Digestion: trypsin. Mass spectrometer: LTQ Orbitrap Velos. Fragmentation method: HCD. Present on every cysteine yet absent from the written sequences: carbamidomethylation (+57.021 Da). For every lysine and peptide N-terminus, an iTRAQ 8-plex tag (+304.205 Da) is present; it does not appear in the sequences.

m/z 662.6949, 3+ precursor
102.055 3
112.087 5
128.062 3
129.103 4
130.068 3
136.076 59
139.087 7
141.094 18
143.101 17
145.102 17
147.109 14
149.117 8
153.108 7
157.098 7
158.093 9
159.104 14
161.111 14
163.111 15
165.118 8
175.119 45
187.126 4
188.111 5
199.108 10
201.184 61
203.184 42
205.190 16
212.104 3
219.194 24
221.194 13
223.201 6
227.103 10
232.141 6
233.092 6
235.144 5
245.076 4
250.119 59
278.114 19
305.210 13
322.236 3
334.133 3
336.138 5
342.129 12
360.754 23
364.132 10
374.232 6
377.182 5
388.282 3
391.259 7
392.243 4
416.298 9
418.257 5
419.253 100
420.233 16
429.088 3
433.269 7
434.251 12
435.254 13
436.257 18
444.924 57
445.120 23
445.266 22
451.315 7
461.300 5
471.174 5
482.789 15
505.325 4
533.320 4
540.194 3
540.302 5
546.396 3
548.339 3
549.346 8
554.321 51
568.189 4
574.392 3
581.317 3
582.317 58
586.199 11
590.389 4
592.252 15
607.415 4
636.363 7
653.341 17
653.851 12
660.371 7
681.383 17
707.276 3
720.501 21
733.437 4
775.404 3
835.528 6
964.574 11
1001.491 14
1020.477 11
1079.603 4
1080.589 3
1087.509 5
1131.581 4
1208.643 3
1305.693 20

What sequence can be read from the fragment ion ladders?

The 3+ precursor ion, m/z 662.6949, has neutral mass 1985.063 Da.

Series: y; read from: C-terminus; start: water plus a proton (19.018):
y1 175.119: +156.101 = R
y2 607.415: +432.296 = K(+304.21)
y3 720.501: +113.086 = L/I
y4 835.528: +115.027 = D
y5 964.574: +129.046 = E
y6 1079.603: +115.029 = D
y7 1208.643: +129.040 = E
y8 1305.693: +97.050 = P
Intact peptide (MH+) less the final y ion: 680.38 = an open gap

The b series goes from the N-terminus, and its starting value is a proton (1.007):
b1 419.253: +418.246 = N with the terminal +304.21
b2 582.317: +163.064 = Y
b3 681.383: +99.066 = V

Peptide: NYVPEDEDLKR | calculated mass: 1985.068 Da. These steps cannot tell L from I.

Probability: 99%
Peak labels: 419.25 (b1); 136.08 (imm. Y); 582.32 (b2); 554.32 (a2); 175.12 (y1); 360.75 (y3(2+)); 720.50 (y3); 1305.69 (y8); 653.34 (y8(2+)); 681.38 (b3); 482.79 (y5(2+)); 305.21 (cleaved tag); 653.85 (y8(2+)+i); 342.13 (PED internal); 586.20 (PEDED internal); 964.57 (y5); 158.09 (y1-17); 391.26 (a1); 835.53 (y4); 540.30 (y6(2+)); 112.09 (imm. R-17); 471.17 (PEDE internal); 1079.60 (y6); 607.42 (y2); 590.39 (y2-17); 1080.59 (y6+i); 775.40 (y10-18(2+)); 102.06 (imm. E); 1208.64 (y7)